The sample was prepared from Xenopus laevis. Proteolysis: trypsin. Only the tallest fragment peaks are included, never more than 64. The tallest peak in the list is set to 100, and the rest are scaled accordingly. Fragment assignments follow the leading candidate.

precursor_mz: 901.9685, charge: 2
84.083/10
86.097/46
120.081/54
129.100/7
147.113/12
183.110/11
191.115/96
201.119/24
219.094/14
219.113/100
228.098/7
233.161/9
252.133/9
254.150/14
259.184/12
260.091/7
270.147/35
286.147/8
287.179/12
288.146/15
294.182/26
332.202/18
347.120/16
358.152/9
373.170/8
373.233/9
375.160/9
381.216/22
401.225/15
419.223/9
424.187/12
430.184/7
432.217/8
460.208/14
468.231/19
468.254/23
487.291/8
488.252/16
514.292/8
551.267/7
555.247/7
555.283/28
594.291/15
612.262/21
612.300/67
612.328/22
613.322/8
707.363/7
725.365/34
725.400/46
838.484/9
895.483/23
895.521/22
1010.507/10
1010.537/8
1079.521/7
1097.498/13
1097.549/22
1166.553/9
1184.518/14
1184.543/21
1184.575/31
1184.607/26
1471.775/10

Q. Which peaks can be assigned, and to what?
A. {"y1": 147.113, "y2": 294.182, "y3": 381.216, "y4": 468.254, "y5": 555.283, "y6": 612.300, "y7": 725.400, "y8": 838.484, "y9": 895.483, "y10": 1010.507, "y11": 1097.549, "y12": 1184.575, "y15": 1471.775, "b2": 219.113, "b3": 332.202, "b4": 419.223, "y1-H2O": 129.100, "y6-H2O": 594.291, "y7-H2O": 707.363, "y11-H2O": 1079.521, "y12-H2O": 1166.553, "b4-H2O": 401.225, "b5-H2O": 488.252, "a2": 191.115, "internal LS-H2O": 183.110, "internal LS": 201.119, "internal SDG": 260.091, "internal SSDG": 347.120, "internal SDGI": 373.170, "imm. K-NH3": 84.083, "imm. L/I": 86.097, "imm. F": 120.081}

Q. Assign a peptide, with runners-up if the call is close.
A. {"AFLSSLSSDGILGSSSFK": "very strong, 99%"}